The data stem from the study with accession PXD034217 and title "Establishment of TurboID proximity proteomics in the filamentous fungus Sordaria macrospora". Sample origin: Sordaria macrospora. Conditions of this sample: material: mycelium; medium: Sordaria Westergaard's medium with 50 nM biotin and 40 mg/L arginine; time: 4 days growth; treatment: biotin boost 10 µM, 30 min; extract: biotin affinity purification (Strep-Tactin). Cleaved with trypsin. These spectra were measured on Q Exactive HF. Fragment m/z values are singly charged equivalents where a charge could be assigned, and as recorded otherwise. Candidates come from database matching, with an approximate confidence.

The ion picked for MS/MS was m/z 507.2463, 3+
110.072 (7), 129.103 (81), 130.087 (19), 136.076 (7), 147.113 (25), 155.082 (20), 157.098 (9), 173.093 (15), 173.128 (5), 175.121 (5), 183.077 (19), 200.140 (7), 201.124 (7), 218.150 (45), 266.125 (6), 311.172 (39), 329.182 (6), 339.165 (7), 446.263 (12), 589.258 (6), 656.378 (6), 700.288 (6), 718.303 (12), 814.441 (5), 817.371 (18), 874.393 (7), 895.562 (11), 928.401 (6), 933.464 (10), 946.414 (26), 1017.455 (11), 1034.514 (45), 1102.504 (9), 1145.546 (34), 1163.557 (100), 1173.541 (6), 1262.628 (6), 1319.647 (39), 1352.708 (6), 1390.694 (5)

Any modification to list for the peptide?
No.

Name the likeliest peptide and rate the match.
EAGVETSREDVEAK
Confidence: 99%

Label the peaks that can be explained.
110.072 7 ?
129.103 81 y1-18
130.087 19 y1-17
136.076 7 ?
147.113 25 y1
155.082 20 ?
157.098 9 internal GV
173.093 15 a2
173.128 5 ?
175.121 5 ?
183.077 19 b2-18
200.140 7 y2-18
201.124 7 y2-17
218.150 45 y2
266.125 6 ?
311.172 39 ?
329.182 6 y3-18
339.165 7 b4-18
446.263 12 y4
589.258 6 ?
656.378 6 ?
700.288 6 ?
718.303 12 ?
814.441 5 ?
817.371 18 ?
874.393 7 ?
895.562 11 ?
928.401 6 ?
933.464 10 y8
946.414 26 ?
1017.455 11 ?
1034.514 45 y9
1102.504 9 ?
1145.546 34 y10-18
1163.557 100 y10
1173.541 6 b11
1262.628 6 y11
1319.647 39 y12
1352.708 6 ?
1390.694 5 y13

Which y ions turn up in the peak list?
y1, y2, y4, y8, y9, y10, y11, y12 and y13.

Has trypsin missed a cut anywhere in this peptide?
1 left uncut: after R8.

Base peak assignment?
That's y10 at m/z 1163.557, in other words the last 10 residues (ETSREDVEAK), charge 1+.

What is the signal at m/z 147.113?
The peak at m/z 147.113 belongs to y1, i.e. the last residue (K), charge 1+.